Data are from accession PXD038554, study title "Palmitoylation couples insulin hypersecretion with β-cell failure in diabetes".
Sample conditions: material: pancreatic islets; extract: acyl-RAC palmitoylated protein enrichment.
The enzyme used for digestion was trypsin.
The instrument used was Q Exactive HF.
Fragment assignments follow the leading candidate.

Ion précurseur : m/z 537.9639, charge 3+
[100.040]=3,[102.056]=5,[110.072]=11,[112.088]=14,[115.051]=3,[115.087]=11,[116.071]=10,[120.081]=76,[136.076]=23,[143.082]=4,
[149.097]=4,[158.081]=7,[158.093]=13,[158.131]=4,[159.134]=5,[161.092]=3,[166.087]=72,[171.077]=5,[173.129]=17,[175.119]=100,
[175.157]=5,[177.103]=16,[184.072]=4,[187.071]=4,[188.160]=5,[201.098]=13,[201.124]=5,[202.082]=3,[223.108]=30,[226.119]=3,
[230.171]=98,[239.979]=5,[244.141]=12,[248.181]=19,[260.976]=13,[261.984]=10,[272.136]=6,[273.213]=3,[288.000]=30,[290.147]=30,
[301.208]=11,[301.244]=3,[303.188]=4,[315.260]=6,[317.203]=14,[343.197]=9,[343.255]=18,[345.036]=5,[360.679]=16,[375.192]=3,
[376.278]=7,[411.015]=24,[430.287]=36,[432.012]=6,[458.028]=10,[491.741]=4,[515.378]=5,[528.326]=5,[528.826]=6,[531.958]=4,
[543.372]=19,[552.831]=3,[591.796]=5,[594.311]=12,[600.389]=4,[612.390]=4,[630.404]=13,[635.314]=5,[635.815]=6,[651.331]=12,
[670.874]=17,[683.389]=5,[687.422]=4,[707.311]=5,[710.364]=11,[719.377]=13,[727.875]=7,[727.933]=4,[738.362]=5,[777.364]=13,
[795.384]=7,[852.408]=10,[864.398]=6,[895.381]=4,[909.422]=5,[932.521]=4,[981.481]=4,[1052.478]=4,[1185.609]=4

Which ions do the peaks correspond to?
175.12 → y1 +R
290.15 → y2 +N[Deamidated]
491.74 → y9++
591.80 → y11++ +IS
635.31 → y12++ +S
343.26 → b1 +[TMT6plex]-I
430.29 → b2 +S
543.37 → b3 +I
630.40 → b4 +S
932.52 → b8
719.38 → b12++
158.09 → y1-NH3
272.14 → y2-H2O
360.68 → y6-NH3++
777.36 → y7-NH3
864.40 → y8-NH3
1052.48 → y10-NH3
612.39 → b4-H2O
315.26 → a1
515.38 → a3
531.96 → precursor-H2O+++
184.07 → internal SGG-H2O
202.08 → internal SGG
112.09 → immonium R-NH3
120.08 → immonium F
230.17 → intact tag
635.82 → y12++ 13C

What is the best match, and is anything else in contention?
1) [TMT6plex]-ISISTSGGSFRN[Deamidated]R (almost certain, 99%)

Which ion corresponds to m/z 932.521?
m/z 932.521 = b8; the first 8 residues (ISISTSGG), charge 1+.

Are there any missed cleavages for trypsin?
Yes, 1; the enzyme did not cut after R11.

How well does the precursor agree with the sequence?
A theoretical m/z of 537.9599 puts the error at +7.4 ppm.

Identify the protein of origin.
Keratin, type II cytoskeletal 5 (KRT5, P13647, Homo sapiens), residues 74 to 86.